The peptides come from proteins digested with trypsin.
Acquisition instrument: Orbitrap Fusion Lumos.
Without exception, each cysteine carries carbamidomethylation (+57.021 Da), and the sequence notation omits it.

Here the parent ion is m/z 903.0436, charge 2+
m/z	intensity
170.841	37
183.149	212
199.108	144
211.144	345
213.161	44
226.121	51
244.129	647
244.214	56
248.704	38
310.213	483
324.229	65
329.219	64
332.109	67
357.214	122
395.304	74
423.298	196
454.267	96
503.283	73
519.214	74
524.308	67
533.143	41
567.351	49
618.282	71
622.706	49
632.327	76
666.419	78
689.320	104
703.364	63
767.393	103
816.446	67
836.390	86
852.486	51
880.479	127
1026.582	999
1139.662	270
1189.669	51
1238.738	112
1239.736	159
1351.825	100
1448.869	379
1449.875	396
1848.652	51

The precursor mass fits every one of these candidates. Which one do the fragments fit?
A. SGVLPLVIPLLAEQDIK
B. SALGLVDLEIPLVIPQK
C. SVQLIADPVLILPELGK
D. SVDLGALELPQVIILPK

A, that is, SGVLPLVIPLLAEQDIK. Match counts for b and y ions: 14 for A, 0 for B, 0 for C and 0 for D.

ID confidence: almost certain, 99%
Fragment ions:
| m/z | ion |
|---|---|
| 1026.582 | y9 |
| 244.129 | b3 |
| 310.213 | int(VLP) |
| 1449.875 | y13+i |
| 1448.869 | y13 |
| 211.144 | int(LP) |
| 1139.662 | y10 |
| 183.149 | int(LP-CO) |
| 423.298 | int(VLPL) |
| 1239.736 | y11+i |
| 357.214 | b4 |
| 1238.738 | y11 |
| 1351.825 | y12 |
| 454.267 | b5 |
| 666.419 | b7 |
| 632.327 | y5 |
| 503.283 | y4 |
| 524.308 | int(PLLAE) |
| 816.446 | y7 |
| 324.229 | int(LPL) |
| 329.219 | a4 |
| 703.364 | y6 |
| 226.121 | b3-H2O |
| 567.351 | b6 |
| 213.161 | int(VL) |